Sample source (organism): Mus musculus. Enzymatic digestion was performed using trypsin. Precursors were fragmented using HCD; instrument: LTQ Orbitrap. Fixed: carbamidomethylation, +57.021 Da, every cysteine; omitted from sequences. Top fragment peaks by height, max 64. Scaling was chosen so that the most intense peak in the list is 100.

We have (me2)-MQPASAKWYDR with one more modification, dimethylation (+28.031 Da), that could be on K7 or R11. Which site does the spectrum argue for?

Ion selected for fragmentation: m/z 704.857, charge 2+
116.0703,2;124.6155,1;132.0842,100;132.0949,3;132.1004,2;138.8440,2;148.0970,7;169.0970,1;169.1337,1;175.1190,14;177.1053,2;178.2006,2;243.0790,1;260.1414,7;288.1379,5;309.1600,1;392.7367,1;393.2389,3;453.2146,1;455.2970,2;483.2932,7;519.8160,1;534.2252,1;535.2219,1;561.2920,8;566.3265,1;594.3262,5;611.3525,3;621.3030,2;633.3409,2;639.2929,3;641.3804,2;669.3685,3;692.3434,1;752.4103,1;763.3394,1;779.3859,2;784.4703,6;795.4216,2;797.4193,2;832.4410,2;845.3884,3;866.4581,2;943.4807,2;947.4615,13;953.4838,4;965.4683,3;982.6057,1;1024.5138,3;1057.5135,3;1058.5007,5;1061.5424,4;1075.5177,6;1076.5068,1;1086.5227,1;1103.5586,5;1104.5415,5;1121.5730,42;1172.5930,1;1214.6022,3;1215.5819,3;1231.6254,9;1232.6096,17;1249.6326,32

The site is K7, and the peptide is written (me2)-MQPASAK(me2)WYDR. The site that agrees with y1 at 175.1190, y3 at 453.2146 and y4 at 639.2929 is K7 and not R11.

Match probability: 90%
Fragment matches:
132.0842: a1
169.0970: int PA
175.1190: y1
260.1414: a2
288.1379: b2
453.2146: y3
483.2932: int PASAK(me2)
561.2920: y9^2
621.3030: int K(me2)WYD
639.2929: y4
669.3685: int PASAK(me2)W
752.4103: b7-18
795.4216: y5
866.4581: y6
953.4838: y7
1024.5138: y8
1103.5586: y9-18
1104.5415: y9-17
1121.5730: y9
1231.6254: y10-18
1232.6096: y10-17
1249.6326: y10